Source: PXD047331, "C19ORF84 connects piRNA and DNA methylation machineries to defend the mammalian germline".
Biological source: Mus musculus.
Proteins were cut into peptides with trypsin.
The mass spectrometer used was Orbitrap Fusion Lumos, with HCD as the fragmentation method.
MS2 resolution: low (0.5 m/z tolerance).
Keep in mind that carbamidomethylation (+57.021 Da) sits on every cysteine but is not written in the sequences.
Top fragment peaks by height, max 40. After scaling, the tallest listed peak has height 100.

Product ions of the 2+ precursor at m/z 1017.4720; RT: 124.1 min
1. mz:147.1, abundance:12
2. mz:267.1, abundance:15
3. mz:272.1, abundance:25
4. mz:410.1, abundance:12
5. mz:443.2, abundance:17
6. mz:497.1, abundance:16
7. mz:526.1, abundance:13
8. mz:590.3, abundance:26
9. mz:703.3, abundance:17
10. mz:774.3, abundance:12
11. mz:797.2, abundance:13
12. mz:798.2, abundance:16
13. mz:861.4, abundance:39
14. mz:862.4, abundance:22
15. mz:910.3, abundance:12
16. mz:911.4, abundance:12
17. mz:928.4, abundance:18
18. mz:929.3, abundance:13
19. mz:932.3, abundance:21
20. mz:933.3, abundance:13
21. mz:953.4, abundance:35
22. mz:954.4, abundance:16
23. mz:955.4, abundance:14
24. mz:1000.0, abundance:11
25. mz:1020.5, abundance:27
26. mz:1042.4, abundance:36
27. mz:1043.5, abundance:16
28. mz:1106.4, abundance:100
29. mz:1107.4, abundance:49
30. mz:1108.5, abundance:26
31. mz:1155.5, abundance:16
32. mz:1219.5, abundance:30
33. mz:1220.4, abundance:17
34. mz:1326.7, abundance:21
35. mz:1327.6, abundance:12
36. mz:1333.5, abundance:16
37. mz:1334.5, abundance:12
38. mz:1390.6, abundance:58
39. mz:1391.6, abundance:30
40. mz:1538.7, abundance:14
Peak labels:
ion	m/z
a2	267.1
y2	272.1
b3	410.1
y4	443.2
b4	497.1
y5	590.3
y6	703.3
y7	774.3
b7-18	797.2
b7-17	798.2
y8	861.4
y8+i	862.4
b8-18	910.3
b8-17	911.4
b8	928.4
b8+i	929.3
y9	932.3
y9+i	933.3
y11	1106.4
y11+i	1107.4
b11-18	1155.5
y12	1219.5
y12+i	1220.4
y13	1333.5
y13+i	1334.5
y14	1390.6
y14+i	1391.6
Rank 1: FFDSFGNLSSASAIM[+15.9949]GNPR (confidence 0.99)
Modified residues: oxidation on M15
Chemical formula: C89H132N24O29S
Error: -0.9 ppm
Explained intensity: 72%
From protein: Hemoglobin subunit epsilon-Y2 (Hbb-y, P02104)
Position in protein: 42-60
Measured neutral mass: 2032.929 Da
Residues the ladder does not order: F1-D3, G16-N17, P18-R19